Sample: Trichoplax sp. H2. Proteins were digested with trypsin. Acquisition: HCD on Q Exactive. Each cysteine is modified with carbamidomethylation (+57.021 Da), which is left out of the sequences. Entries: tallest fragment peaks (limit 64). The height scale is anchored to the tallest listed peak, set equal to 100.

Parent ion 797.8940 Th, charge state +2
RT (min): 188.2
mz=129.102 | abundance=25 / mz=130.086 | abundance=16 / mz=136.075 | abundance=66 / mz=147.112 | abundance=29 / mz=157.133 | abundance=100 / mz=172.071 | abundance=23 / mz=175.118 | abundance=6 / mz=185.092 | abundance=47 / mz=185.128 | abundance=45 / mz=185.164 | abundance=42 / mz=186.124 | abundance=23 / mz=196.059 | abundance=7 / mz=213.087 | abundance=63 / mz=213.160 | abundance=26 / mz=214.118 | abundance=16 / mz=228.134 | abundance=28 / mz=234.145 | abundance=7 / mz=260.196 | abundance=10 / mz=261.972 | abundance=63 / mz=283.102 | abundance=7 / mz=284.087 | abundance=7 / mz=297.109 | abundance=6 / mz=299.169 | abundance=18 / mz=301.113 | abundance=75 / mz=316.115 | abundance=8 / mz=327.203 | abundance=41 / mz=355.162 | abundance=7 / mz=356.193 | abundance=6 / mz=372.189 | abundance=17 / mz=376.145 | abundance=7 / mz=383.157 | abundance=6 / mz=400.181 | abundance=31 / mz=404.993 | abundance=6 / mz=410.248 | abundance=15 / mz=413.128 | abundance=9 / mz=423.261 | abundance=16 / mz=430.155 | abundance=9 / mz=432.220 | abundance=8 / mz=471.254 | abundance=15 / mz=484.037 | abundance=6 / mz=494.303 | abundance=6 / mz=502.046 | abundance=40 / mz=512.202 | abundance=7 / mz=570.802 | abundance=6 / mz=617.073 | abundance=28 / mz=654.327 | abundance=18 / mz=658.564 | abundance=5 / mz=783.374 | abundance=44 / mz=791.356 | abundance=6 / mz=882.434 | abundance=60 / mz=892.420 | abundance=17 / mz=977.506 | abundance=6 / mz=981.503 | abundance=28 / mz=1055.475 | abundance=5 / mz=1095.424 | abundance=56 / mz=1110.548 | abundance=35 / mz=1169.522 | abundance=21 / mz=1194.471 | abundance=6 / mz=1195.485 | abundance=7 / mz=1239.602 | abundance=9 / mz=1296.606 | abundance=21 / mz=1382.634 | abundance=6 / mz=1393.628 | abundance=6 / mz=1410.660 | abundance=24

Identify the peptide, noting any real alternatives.
VLNVNYTMLDNGNK (probable, 90%)

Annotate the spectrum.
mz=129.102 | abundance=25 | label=y1-H2O / mz=130.086 | abundance=16 | label=y1-NH3 / mz=136.075 | abundance=66 | label=imm(Y) / mz=147.112 | abundance=29 | label=y1 / mz=157.133 | abundance=100 | label=unknown / mz=172.071 | abundance=23 | label=unknown / mz=175.118 | abundance=6 | label=unknown / mz=185.092 | abundance=47 | label=unknown / mz=185.128 | abundance=45 | label=unknown / mz=185.164 | abundance=42 | label=a2 / mz=186.124 | abundance=23 | label=unknown / mz=196.059 | abundance=7 | label=unknown / mz=213.087 | abundance=63 | label=unknown / mz=213.160 | abundance=26 | label=b2 / mz=214.118 | abundance=16 | label=unknown / mz=228.134 | abundance=28 | label=unknown / mz=234.145 | abundance=7 | label=unknown / mz=260.196 | abundance=10 | label=unknown / mz=261.972 | abundance=63 | label=unknown / mz=283.102 | abundance=7 | label=unknown / mz=284.087 | abundance=7 | label=unknown / mz=297.109 | abundance=6 | label=unknown / mz=299.169 | abundance=18 | label=unknown / mz=301.113 | abundance=75 | label=unknown / mz=316.115 | abundance=8 | label=unknown / mz=327.203 | abundance=41 | label=b3 / mz=355.162 | abundance=7 | label=unknown / mz=356.193 | abundance=6 | label=unknown / mz=372.189 | abundance=17 | label=unknown / mz=376.145 | abundance=7 | label=unknown / mz=383.157 | abundance=6 | label=unknown / mz=400.181 | abundance=31 | label=unknown / mz=404.993 | abundance=6 | label=unknown / mz=410.248 | abundance=15 | label=unknown / mz=413.128 | abundance=9 | label=unknown / mz=423.261 | abundance=16 | label=unknown / mz=430.155 | abundance=9 | label=unknown / mz=432.220 | abundance=8 | label=y4 / mz=471.254 | abundance=15 | label=unknown / mz=484.037 | abundance=6 | label=unknown / mz=494.303 | abundance=6 | label=unknown / mz=502.046 | abundance=40 | label=unknown / mz=512.202 | abundance=7 | label=unknown / mz=570.802 | abundance=6 | label=unknown / mz=617.073 | abundance=28 | label=unknown / mz=654.327 | abundance=18 | label=unknown / mz=658.564 | abundance=5 | label=unknown / mz=783.374 | abundance=44 | label=unknown / mz=791.356 | abundance=6 | label=unknown / mz=882.434 | abundance=60 | label=unknown / mz=892.420 | abundance=17 | label=y8 / mz=977.506 | abundance=6 | label=unknown / mz=981.503 | abundance=28 | label=unknown / mz=1055.475 | abundance=5 | label=y9 / mz=1095.424 | abundance=56 | label=unknown / mz=1110.548 | abundance=35 | label=unknown / mz=1169.522 | abundance=21 | label=y10 / mz=1194.471 | abundance=6 | label=unknown / mz=1195.485 | abundance=7 | label=unknown / mz=1239.602 | abundance=9 | label=unknown / mz=1296.606 | abundance=21 | label=unknown / mz=1382.634 | abundance=6 | label=y12 / mz=1393.628 | abundance=6 | label=unknown / mz=1410.660 | abundance=24 | label=unknown